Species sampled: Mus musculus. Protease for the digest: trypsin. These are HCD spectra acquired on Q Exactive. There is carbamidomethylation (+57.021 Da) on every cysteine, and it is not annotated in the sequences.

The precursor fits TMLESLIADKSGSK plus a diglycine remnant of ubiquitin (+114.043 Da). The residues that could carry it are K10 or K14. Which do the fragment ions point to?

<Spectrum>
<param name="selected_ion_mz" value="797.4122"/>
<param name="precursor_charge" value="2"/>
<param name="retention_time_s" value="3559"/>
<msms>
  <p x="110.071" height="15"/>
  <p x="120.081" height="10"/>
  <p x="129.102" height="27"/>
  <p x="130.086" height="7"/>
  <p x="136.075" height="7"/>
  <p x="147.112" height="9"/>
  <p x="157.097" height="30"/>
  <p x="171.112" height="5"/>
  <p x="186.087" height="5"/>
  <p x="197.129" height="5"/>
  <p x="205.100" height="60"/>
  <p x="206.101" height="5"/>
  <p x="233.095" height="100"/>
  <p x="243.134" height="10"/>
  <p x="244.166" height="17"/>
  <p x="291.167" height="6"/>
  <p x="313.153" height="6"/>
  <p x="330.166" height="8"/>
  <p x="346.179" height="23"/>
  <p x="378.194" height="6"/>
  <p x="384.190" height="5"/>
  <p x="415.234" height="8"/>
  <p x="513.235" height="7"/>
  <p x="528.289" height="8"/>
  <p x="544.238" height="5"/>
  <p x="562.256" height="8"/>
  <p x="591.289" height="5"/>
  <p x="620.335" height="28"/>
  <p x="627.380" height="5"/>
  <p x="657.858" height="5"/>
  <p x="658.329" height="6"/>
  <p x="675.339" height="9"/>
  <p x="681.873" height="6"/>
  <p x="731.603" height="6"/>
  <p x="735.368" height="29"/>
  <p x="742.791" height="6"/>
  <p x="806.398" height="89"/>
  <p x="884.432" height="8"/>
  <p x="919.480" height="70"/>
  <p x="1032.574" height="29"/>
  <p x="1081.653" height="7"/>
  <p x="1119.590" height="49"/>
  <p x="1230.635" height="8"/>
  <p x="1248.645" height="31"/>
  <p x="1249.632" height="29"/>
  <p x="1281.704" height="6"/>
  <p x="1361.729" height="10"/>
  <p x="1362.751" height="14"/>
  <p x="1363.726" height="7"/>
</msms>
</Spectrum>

The site is K10: TMLESLIADK(+114.04)SGSK. Fits K10, not K14: y1 at 147.112, y3 at 291.167 and y4 at 378.194.

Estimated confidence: high, 99%
Interpreted peaks:
233.095: b2
806.398: y7
919.480: y8
205.100: a2
1119.590: y10
1248.645: y11
1032.574: y9
735.368: y6
620.335: y5
129.102: y1-H2O
346.179: b3
243.134: int(LE)
1361.729: y12
147.112: y1
675.339: b6
1230.635: y11-H2O
562.256: b5
330.166: int(LES)
130.086: y1-NH3
378.194: y4
291.167: y3
544.238: b5-H2O